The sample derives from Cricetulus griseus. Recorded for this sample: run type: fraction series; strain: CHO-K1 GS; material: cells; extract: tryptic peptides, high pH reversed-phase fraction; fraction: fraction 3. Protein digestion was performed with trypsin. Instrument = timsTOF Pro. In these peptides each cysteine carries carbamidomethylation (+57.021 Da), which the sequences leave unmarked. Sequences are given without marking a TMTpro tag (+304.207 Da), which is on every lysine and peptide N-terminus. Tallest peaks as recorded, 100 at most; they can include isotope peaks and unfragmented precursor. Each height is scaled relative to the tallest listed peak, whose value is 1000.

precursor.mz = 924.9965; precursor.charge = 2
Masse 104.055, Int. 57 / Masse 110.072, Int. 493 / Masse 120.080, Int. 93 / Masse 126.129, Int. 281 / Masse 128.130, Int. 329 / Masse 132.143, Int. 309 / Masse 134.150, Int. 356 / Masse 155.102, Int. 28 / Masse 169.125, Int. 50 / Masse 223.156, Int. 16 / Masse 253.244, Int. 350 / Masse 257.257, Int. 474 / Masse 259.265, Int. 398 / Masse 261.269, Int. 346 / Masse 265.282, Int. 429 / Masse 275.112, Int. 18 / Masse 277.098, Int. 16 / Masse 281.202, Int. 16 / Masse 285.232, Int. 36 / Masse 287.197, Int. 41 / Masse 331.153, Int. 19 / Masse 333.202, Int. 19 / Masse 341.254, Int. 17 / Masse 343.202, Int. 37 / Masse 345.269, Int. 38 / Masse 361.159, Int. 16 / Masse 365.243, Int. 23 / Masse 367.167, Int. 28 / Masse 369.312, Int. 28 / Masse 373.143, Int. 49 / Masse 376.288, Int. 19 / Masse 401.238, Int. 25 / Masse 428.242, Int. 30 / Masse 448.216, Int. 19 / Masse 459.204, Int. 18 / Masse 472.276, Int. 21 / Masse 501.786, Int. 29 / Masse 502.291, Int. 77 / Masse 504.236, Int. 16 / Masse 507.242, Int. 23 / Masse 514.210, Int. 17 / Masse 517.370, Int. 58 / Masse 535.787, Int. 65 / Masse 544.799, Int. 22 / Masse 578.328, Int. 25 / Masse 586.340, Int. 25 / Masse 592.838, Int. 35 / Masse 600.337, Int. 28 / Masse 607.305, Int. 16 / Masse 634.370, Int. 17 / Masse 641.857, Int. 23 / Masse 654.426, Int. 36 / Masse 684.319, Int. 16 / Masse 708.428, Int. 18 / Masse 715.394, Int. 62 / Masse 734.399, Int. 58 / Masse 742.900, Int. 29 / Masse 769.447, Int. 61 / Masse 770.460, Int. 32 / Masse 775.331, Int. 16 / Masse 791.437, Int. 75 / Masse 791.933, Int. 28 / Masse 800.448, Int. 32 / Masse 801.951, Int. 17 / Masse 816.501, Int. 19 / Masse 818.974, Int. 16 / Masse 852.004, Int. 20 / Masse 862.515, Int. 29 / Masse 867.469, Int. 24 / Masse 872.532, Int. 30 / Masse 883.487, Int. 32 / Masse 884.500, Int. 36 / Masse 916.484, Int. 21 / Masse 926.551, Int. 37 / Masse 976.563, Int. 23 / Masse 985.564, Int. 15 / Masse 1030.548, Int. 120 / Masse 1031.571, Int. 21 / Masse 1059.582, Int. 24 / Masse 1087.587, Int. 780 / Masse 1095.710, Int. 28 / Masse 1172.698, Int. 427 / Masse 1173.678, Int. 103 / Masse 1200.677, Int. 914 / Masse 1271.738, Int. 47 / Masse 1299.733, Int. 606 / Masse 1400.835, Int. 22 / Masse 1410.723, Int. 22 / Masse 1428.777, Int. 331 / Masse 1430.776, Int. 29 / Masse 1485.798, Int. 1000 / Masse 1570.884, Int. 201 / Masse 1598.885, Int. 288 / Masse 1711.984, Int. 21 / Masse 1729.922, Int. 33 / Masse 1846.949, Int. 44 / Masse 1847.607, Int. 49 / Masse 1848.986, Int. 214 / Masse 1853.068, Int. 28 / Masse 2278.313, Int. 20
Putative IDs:
1) VIHDNFGIVEGLMT (confidence 99%)
Formula: C77[13C]7H134N18[15N]2O24S; Theoretical neutral mass: 1847.9776 Da; Precursor mass error: +0.5 ppm; Backbone bonds with an ion: 12 of 13; Observed mass: 1847.978 Da; Order not fixed by the main ion series: V1-I2
Peak annotations: imm(M) at 104.055; imm(H) at 110.072; imm(F) at 120.080; tag reporter at 126.129; tag reporter at 128.130; tag reporter at 132.143; tag reporter at 134.150; a1 at 376.288; b2 at 517.370; b7-NH3++ at 535.787; b9-NH3++ at 641.857; b3 at 654.426; b11-H2O++ at 734.399; b4 at 769.447; b12-NH3++ at 791.437; b12-NH3++ isotope at 791.933; b5 at 883.487; precursor-NH3++ at 916.484; b6 at 1030.548; a7 at 1059.582; b7 at 1087.587; b8 at 1200.677; a9 at 1271.738; b9 at 1299.733; b10 at 1428.777; b11 at 1485.798; a12 at 1570.884; b12 at 1598.885; b13 at 1729.922; precursor at 1848.986